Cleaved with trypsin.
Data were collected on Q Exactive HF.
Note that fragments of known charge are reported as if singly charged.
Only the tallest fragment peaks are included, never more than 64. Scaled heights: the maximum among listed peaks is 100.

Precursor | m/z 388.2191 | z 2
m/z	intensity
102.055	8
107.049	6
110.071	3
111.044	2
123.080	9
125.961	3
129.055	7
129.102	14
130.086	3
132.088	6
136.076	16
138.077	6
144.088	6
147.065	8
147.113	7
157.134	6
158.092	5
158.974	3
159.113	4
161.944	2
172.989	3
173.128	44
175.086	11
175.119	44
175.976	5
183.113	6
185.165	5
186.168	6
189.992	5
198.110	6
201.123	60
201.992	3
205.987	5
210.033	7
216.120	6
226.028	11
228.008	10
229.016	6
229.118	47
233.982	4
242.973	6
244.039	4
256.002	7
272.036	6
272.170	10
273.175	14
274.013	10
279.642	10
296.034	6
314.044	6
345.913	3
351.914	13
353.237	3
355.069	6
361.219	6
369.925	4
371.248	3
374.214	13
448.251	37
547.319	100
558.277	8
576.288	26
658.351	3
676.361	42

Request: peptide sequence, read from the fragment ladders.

A precursor at m/z 388.2191 with charge 2+ means a neutral mass of 774.424 Da.

For the y series, read from the C-terminus and start from water plus a proton (19.018):
y1 175.119: +156.101 = R
y3 361.219: +186.100 = a gap (could be S + V, in either order)
y4 448.251: +87.032 = S
y5 547.319: +99.068 = V
y6 676.361: +129.042 = E
Step from the final y ion to the whole peptide (MH+): 99.07 = V

These steps get as far as VEVS<186.100>R, leaving the gaps open.

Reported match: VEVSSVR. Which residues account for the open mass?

186.100 Da is SV, whose residues add up to 186.100.
The peptide's calculated mass is 774.424 Da.

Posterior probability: 0.98
Ion assignments: 175.119 y(1), 361.219 y(3), 448.251 y(4), 547.319 y(5), 676.361 y(6), 229.118 b(2), 158.092 y(1)-NH3, 658.351 y(6)-H2O, 201.123 a(2), 102.055 immonium E